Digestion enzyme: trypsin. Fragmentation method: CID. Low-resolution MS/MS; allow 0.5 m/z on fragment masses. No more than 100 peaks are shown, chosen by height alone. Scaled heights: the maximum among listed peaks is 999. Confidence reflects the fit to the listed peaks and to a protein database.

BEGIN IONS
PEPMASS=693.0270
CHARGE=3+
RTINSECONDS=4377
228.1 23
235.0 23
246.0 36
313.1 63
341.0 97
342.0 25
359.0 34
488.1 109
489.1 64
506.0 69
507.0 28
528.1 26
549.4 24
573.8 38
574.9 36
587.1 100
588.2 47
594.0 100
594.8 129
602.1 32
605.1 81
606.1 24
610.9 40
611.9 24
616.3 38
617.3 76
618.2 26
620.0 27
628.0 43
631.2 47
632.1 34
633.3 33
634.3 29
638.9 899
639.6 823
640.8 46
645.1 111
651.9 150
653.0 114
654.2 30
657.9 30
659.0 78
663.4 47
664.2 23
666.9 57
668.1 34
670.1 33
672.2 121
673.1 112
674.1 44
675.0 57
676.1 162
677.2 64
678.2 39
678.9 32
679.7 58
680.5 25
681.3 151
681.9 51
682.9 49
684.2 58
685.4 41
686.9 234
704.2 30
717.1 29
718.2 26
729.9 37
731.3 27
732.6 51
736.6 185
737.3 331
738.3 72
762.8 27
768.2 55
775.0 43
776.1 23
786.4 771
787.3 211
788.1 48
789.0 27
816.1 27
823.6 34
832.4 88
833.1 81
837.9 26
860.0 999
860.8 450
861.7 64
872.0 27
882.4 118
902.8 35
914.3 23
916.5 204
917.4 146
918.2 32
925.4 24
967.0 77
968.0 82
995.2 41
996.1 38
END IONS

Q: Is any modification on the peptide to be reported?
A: No reportable modification.

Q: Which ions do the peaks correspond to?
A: 651.9 -> y11(2+), 737.3 -> y13(2+), 786.4 -> y14(2+), 860.0 -> y15(2+), 916.5 -> y16(2+), 645.1 -> y17(3+), 246.0 -> b3, 681.3 -> b13(2+), 341.0 -> b4-H2O, 488.1 -> b5-H2O

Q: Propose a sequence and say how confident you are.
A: SGTLFVVADYGHLDLLNDK
Assignment confidence: 99%

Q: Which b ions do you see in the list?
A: b3 and b13.

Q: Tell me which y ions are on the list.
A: y11, y13, y14, y15, y16 and y17.

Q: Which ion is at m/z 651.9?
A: mz=651.9; ion=y11(2+); description=the last 11 residues (DYGHLDLLNDK), charge 2+

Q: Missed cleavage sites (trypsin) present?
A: It has none.